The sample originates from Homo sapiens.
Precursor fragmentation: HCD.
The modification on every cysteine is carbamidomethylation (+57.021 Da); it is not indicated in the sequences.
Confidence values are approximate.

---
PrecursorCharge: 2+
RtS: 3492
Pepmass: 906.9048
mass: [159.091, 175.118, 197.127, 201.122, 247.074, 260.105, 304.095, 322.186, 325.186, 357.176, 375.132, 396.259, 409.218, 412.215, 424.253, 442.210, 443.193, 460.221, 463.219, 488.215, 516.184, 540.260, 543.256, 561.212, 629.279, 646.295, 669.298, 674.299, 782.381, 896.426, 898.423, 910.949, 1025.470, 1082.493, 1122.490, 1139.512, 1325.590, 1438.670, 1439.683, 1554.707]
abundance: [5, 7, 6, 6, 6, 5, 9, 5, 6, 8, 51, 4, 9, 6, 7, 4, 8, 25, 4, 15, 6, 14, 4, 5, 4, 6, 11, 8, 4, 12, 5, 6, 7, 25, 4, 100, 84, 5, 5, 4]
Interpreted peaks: 175.118 y1+; 322.186 y2+; 409.218 y3+; 540.260 y4+; 669.298 y5+; 782.381 y6+; 896.426 y7+; 1025.470 y8+; 1082.493 y9+; 1139.512 y10+; 1325.590 y11+; 1438.670 y12+; 260.105 b3+; 375.132 b4+; 488.215 b5+; 674.299 b6+; 1122.490 y10-NH3+; 460.221 a5+; 646.295 a6+; 247.074 internal MD; 304.095 internal GMD; 357.176 internal ENL; 159.091 immonium W; 1439.683 y12+ 13C
Candidate: AGMDIWGGENLEMSFR [0.99]
Molecular formula: C78H117N21O25S2; Calculated monoisotopic mass: 1811.7971 Da; Share of listed intensity explained: 84%; Protein's organism: Homo sapiens